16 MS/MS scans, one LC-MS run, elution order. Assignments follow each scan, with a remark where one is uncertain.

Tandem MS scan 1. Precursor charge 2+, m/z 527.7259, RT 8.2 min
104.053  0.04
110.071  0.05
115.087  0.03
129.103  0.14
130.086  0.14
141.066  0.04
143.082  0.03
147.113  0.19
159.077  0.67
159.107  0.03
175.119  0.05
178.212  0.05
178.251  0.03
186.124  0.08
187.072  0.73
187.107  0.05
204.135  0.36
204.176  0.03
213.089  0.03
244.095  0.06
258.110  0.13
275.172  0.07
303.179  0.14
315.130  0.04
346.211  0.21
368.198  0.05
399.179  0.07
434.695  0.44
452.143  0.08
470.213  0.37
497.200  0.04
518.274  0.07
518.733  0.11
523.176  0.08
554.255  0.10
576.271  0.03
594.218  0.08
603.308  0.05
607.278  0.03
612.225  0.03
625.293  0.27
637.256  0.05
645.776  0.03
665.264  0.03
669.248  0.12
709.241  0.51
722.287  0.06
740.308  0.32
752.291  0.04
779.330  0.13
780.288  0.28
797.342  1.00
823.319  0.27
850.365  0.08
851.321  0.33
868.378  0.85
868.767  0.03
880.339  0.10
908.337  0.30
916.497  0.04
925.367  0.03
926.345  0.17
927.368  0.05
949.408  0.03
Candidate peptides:
* DAAGDAADAAGK + a sodium ion in place of a proton (+21.982 Da) (site open) 0.90
Marked peaks: 115.087 (internal-AA-CO) | 129.103 (y1-H2O) | 130.086 (y1-NH3) | 143.082 (internal-AA) | 147.113 (y1) | 159.077 (a2) | 186.124 (y2-H2O) | 187.072 (b2) | 187.107 (y2-NH3) | 204.135 (y2) | 258.110 (b3) | 275.172 (y3) | 315.130 (b4) | 346.211 (y4) | 399.179 (y9²⁺) | 434.695 (y10²⁺) | 452.143 (b5) | 470.213 (y11²⁺) | 523.176 (b6) | 594.218 (b7) | 603.308 (y7) | 709.241 (b8) | 779.330 (y9-H2O) | 780.288 (b9) | 797.342 (y9) | 823.319 (a10) | 850.365 (y10-H2O) | 851.321 (b10) | 868.378 (y10) | 880.339 (a11) | 908.337 (b11)

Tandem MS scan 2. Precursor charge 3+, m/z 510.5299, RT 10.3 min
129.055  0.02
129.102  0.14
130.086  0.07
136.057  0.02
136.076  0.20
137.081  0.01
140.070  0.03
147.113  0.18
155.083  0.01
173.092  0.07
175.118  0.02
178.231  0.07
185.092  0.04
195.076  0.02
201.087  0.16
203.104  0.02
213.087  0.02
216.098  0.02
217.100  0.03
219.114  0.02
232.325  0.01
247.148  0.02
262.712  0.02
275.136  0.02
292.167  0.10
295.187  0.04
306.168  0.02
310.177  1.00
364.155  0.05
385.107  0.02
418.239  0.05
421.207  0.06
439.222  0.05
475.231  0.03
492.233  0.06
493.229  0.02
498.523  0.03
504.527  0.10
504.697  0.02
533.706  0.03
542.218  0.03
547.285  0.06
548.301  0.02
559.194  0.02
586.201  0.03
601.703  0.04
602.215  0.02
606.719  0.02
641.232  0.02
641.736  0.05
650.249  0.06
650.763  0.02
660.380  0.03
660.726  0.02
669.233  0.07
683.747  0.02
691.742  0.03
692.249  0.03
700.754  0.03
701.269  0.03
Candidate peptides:
* ETSENESANYGYK plus a calcium ion in place of two protons (+37.947 Da), site not determined 0.35
* something else 0.65
Marked peaks: 129.102 (y1-H2O) | 130.086 (y1-NH3) | 136.076 (Y immonium) | 137.081 (Y immonium iso1) | 147.113 (y1) | 203.104 (a2) | 213.087 (b2-H2O) | 292.167 (y2-H2O) | 310.177 (y2) | 504.527 (precursor-H2O³⁺) | 606.719 (y10²⁺) | 641.232 (y11-H2O²⁺) | 641.736 (y11-NH3²⁺) | 650.249 (y11²⁺) | 692.249 (y12-NH3²⁺) | 700.754 (y12²⁺)

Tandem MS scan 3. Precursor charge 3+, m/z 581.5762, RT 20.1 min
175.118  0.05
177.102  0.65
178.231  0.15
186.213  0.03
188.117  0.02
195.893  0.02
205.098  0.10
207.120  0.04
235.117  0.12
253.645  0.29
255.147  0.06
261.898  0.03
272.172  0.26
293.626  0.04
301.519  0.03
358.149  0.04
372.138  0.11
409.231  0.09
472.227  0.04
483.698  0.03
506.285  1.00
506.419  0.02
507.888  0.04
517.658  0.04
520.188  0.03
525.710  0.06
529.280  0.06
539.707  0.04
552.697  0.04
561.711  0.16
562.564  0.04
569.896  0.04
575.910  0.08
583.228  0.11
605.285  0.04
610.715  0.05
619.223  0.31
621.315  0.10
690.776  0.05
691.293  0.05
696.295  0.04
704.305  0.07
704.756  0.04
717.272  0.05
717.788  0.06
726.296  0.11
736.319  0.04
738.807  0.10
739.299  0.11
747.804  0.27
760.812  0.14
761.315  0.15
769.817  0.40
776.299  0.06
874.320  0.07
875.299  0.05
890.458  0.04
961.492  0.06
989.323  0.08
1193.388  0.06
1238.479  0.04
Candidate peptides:
* GFSANVEYTDDPHPR + a calcium ion in place of two protons (+37.947 Da) (site open) 0.90
Marked peaks: 175.118 (y1) | 177.102 (a2) | 205.098 (b2) | 253.645 (y4²⁺) | 255.147 (y2-NH3) | 272.172 (y2) | 409.231 (y3) | 506.285 (y4) | 562.564 (y14³⁺) | 621.315 (y5) | 690.776 (y11²⁺) | 717.788 (y12-NH3²⁺) | 726.296 (y12²⁺) | 760.812 (y13-H2O²⁺) | 761.315 (y13-H2O²⁺ iso1) | 769.817 (y13²⁺) | 776.299 (b14-NH3²⁺)

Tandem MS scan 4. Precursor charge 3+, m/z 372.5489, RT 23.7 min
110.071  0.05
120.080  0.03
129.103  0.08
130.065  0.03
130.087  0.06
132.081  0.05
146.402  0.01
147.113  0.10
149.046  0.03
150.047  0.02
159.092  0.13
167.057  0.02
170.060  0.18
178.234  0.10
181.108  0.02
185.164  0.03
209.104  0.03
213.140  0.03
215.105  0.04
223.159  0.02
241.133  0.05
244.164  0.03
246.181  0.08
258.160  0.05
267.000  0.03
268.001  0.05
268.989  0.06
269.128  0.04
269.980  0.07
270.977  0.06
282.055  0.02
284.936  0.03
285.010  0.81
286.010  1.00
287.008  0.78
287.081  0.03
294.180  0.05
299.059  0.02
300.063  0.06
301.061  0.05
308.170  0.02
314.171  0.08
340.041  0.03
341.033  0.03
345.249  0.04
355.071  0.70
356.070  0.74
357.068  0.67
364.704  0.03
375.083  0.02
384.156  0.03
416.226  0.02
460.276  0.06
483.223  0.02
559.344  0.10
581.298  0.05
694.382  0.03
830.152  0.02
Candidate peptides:
* LVAHLASEFK via the M+1 peak 0.70
* something else 0.30
Marked peaks: 110.071 (H immonium) | 120.080 (F immonium) | 129.103 (y1-H2O) | 130.087 (y1-NH3) | 147.113 (y1) | 185.164 (a2) | 294.180 (y2) | 416.226 (y7²⁺) | 581.298 (y5) | 694.382 (y6)

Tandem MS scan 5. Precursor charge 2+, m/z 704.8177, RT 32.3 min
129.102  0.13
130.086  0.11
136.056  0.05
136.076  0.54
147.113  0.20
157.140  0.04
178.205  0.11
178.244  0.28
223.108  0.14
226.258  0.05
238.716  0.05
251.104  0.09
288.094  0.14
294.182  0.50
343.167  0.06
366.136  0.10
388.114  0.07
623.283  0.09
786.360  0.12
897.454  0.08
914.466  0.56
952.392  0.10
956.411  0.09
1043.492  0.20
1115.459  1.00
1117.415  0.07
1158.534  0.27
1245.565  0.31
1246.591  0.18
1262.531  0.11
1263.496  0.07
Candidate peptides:
* YSDEPLVSSDFK + a sodium ion in place of a proton (+21.982 Da) (site open) 0.90
Marked peaks: 129.102 (y1-H2O) | 130.086 (y1-NH3) | 136.076 (Y immonium) | 147.113 (y1) | 223.108 (a2) | 251.104 (b2) | 294.182 (y2) | 366.136 (b3) | 623.283 (y11²⁺) | 786.360 (b7-H2O) | 914.466 (y8) | 1043.492 (y9) | 1115.459 (b10) | 1158.534 (y10) | 1245.565 (y11) | 1262.531 (b11)

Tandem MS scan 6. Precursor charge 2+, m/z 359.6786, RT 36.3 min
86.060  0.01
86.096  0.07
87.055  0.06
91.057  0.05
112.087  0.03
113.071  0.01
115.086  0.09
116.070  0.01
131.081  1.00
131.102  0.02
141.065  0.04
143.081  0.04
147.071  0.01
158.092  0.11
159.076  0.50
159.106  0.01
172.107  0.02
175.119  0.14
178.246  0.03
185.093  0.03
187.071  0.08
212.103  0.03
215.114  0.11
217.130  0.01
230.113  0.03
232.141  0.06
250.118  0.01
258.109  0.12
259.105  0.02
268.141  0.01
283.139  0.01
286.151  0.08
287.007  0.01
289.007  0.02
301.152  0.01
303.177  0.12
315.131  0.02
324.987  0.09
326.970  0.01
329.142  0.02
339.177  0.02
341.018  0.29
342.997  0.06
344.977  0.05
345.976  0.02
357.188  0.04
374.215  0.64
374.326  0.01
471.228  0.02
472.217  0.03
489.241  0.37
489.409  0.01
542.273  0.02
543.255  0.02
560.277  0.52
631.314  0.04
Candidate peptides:
* SAADAAGR 0.99
Backbone bonds with an ion: 7 of 7
Marked peaks: 112.087 (R-NH3 immonium) | 115.086 (internal-AA-CO) | 131.081 (a2) | 141.065 (b2-H2O) | 143.081 (internal-AA) | 158.092 (y1-NH3) | 159.076 (b2) | 175.119 (y1) | 187.071 (internal-AD) | 212.103 (b3-H2O) | 215.114 (y2-NH3) | 230.113 (b3) | 232.141 (y2) | 258.109 (internal-AAD) | 286.151 (y3-NH3) | 303.177 (y3) | 315.131 (internal-DAAG) | 357.188 (y4-NH3) | 374.215 (y4) | 471.228 (y5-H2O) | 472.217 (y5-NH3) | 489.241 (y5) | 542.273 (y6-H2O) | 543.255 (y6-NH3) | 560.277 (y6) | 631.314 (y7)

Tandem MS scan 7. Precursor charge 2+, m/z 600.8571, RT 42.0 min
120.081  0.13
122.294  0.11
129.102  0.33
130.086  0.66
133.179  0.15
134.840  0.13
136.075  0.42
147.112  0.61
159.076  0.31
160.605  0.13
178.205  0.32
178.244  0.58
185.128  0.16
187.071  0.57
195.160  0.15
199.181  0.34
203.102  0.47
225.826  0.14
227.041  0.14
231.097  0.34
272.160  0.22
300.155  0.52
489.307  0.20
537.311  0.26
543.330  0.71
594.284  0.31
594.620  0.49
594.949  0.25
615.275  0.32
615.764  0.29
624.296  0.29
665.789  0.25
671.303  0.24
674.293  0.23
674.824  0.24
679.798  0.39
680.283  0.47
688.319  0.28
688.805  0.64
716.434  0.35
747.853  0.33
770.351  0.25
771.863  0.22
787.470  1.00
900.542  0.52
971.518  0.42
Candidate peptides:
* GELIANLGTIAK via the M+1 peak 0.99
Backbone bonds with an ion: 6 of 11
Marked peaks: 129.102 (y1-H2O) | 130.086 (y1-NH3) | 147.112 (y1) | 159.076 (a2) | 187.071 (b2) | 272.160 (a3) | 300.155 (b3) | 489.307 (y5) | 716.434 (y7) | 787.470 (y8) | 900.542 (y9)

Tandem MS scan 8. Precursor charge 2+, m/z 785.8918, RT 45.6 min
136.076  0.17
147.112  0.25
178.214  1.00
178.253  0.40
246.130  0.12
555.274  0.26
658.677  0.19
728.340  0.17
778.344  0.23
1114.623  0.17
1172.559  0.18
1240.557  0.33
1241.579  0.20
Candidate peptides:
* GEIVNQDALYDALK plus a sodium ion in place of a proton (+21.982 Da), site not determined 0.40
* something else 0.60
Marked peaks: 136.076 (Y immonium) | 147.112 (y1) | 778.344 (b7) | 1172.559 (y10) | 1240.557 (b11)

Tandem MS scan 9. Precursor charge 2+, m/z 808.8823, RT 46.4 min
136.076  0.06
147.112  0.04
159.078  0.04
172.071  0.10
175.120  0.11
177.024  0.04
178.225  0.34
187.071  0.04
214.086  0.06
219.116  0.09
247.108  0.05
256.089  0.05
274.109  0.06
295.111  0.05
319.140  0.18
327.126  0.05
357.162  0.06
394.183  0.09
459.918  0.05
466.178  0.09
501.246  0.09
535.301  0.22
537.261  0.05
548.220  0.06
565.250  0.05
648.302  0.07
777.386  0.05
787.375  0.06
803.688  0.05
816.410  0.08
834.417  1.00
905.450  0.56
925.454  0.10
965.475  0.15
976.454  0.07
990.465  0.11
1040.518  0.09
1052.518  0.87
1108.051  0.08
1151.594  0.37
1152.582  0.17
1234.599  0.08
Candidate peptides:
* GEFMVFAPSDAAFAR via the M+1 peak 0.99
Backbone bonds with an ion: 7 of 14
Marked peaks: 159.078 (a2) | 175.120 (y1) | 187.071 (b2) | 535.301 (y5) | 816.410 (y8-H2O) | 834.417 (y8) | 905.450 (y9) | 1052.518 (y10) | 1151.594 (y11)

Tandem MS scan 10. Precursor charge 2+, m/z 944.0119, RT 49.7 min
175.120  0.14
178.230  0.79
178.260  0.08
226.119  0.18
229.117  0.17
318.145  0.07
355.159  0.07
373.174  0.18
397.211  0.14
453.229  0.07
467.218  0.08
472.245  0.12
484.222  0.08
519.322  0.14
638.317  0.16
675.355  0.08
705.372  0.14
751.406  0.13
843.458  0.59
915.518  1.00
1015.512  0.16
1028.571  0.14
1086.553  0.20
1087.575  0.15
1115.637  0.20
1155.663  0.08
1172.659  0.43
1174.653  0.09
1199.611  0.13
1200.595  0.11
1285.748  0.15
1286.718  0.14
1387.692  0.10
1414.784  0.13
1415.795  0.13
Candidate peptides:
* GSVEVELGSIPLGESATIK via the M+1 peak 0.90
Backbone bonds with an ion: 8 of 18
Marked peaks: 226.119 (b3-H2O) | 355.159 (b4-H2O) | 373.174 (b4) | 397.211 (internal-PLGE) | 472.245 (b5) | 519.322 (y5) | 705.372 (y7) | 915.518 (y9) | 1115.637 (y11) | 1172.659 (y12) | 1285.748 (y13) | 1414.784 (y14) | 1415.795 (y14 iso1)

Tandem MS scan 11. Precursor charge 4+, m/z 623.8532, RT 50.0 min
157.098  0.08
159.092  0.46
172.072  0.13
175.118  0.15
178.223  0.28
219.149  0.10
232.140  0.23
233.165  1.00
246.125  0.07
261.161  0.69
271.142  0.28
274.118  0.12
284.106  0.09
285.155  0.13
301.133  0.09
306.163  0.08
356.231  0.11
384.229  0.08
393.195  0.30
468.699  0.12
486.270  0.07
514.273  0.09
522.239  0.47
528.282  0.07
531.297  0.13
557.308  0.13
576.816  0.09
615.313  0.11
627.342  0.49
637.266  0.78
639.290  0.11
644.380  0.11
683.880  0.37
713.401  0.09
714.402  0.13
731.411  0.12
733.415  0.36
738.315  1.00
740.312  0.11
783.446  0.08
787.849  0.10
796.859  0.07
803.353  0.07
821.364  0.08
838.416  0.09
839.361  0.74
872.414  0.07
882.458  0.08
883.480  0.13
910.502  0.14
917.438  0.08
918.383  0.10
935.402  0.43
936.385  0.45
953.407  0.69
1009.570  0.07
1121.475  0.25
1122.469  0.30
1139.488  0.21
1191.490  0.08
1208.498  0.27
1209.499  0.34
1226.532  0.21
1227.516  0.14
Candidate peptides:
* VGVSLLSAGGSVVLTDRPVQPLN(deam)GR 0.85
* something else 0.15
Backbone bonds with an ion: 9 of 24
Marked peaks: 157.098 (b2) | 175.118 (y1) | 232.140 (y2) | 557.308 (y5) | 576.816 (y10²⁺) | 627.342 (y11²⁺) | 683.880 (y12²⁺) | 733.415 (y13²⁺) | 883.480 (y17²⁺) | 910.502 (b11-H2O) | 1009.570 (b12-H2O)

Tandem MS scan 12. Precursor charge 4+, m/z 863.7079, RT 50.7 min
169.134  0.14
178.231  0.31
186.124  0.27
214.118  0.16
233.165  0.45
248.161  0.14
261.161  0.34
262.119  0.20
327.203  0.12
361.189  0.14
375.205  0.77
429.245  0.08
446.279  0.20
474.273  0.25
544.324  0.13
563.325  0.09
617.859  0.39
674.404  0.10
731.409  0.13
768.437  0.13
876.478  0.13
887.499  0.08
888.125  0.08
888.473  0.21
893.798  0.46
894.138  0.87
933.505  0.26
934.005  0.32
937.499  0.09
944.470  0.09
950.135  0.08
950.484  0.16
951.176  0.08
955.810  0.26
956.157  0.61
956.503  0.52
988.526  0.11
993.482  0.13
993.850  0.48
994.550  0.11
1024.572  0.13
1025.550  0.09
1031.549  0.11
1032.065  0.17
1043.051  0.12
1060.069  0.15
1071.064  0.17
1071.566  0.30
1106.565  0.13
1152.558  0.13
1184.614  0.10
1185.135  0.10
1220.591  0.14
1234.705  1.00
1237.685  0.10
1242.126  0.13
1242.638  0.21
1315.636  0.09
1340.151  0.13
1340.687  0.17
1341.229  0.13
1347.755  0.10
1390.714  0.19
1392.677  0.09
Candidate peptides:
* IFNVLGEPVDNLGPVNSESTLPIHRPAPAFTK and a sodium ion in place of a proton (+21.982 Da), position not fixed by the fragments 0.90
Marked peaks: 186.124 (internal-NV-CO) | 214.118 (internal-NV) | 233.165 (a2) | 248.161 (y2) | 261.161 (b2) | 262.119 (internal-FN) | 327.203 (internal-NVL) | 361.189 (internal-FNV) | 375.205 (b3) | 446.279 (a4) | 474.273 (b4) | 563.325 (y5) | 617.859 (y11²⁺) | 674.404 (y12²⁺) | 731.409 (y7) | 768.437 (y14²⁺) | 876.478 (y16²⁺) | 887.499 (y8) | 893.798 (y25³⁺) | 894.138 (y25³⁺ iso1) | 933.505 (y17²⁺) | 934.005 (y17²⁺ iso1) | 955.810 (y27³⁺) | 1024.572 (y9) | 1031.549 (y19²⁺) | 1060.069 (y20²⁺) | 1106.565 (b10) | 1220.591 (b11) | 1234.705 (y11) | 1242.126 (y23²⁺) | 1242.638 (y23²⁺ iso1) | 1390.714 (b13)

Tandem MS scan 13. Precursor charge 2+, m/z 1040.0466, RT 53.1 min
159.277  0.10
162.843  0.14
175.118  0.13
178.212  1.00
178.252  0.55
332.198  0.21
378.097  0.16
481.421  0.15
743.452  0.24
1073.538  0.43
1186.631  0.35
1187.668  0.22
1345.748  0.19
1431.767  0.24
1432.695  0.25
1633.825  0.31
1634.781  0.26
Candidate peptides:
* FLALSDSSALGTGDAAALEIR via the M+1 peak 0.90
Backbone bonds with an ion: 7 of 20
Marked peaks: 175.118 (y1) | 332.198 (b3) | 743.452 (y7) | 1073.538 (y11) | 1186.631 (y12) | 1431.767 (y15) | 1633.825 (y17)

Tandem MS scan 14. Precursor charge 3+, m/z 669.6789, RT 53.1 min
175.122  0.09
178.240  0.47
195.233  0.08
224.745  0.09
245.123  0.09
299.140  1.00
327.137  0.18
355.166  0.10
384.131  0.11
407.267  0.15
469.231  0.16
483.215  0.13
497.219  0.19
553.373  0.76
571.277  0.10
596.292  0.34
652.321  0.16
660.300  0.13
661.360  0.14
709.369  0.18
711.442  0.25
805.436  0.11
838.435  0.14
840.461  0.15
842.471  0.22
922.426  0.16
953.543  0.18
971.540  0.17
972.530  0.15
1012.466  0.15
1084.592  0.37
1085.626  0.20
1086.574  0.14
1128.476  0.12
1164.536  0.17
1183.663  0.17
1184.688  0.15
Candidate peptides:
* YYLDMHVIEMGTPPLVK via the M+1 peak 0.90
Backbone bonds with an ion: 7 of 16
Marked peaks: 299.140 (a2) | 327.137 (b2) | 407.267 (internal-PPLV) | 497.219 (internal-LDMH) | 553.373 (y5) | 711.442 (y7) | 840.461 (y15²⁺) | 842.471 (y8) | 922.426 (b7) | 971.540 (y9) | 1084.592 (y10) | 1164.536 (b9) | 1183.663 (y11)

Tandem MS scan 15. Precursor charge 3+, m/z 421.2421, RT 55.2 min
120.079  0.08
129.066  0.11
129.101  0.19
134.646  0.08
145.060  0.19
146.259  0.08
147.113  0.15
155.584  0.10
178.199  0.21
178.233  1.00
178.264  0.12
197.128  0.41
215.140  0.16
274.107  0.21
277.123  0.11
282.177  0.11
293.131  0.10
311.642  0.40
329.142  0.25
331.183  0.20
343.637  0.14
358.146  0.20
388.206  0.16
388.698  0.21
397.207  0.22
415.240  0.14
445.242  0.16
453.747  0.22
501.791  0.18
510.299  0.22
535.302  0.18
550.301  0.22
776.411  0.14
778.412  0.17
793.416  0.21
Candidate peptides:
* EIILDVPLAIK + a calcium ion in place of two protons (+37.947 Da) (site open) 0.30
* something else 0.70
Marked peaks: 129.101 (y1-H2O) | 147.113 (y1) | 215.140 (a2) | 388.206 (y7-H2O²⁺) | 388.698 (y7-NH3²⁺) | 397.207 (y7²⁺) | 415.240 (precursor-H2O³⁺) | 445.242 (y8-NH3²⁺) | 453.747 (y8²⁺) | 501.791 (y9-NH3²⁺) | 510.299 (y9²⁺) | 793.416 (y7)

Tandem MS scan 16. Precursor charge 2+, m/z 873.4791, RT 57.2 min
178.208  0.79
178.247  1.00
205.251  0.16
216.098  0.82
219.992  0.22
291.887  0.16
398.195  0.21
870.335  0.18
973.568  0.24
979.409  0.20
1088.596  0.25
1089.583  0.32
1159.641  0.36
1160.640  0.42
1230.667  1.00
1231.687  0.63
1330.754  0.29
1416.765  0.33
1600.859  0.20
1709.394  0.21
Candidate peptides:
* TNLSVAADVTTAAELLR via the M+1 peak 0.90
Backbone bonds with an ion: 6 of 16
Marked peaks: 216.098 (b2) | 973.568 (y9) | 1088.596 (y10) | 1159.641 (y11) | 1160.640 (y11 iso1) | 1230.667 (y12) | 1416.765 (y14)

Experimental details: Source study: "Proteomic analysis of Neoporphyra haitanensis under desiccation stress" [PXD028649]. The biological source of the sample is Pyropia haitanensis. Conditions of this sample: material: thalli; treatment: hydrated (control). Proteolytic enzyme: trypsin. Acquisition details: instrument Orbitrap Fusion Lumos, fragmentation HCD.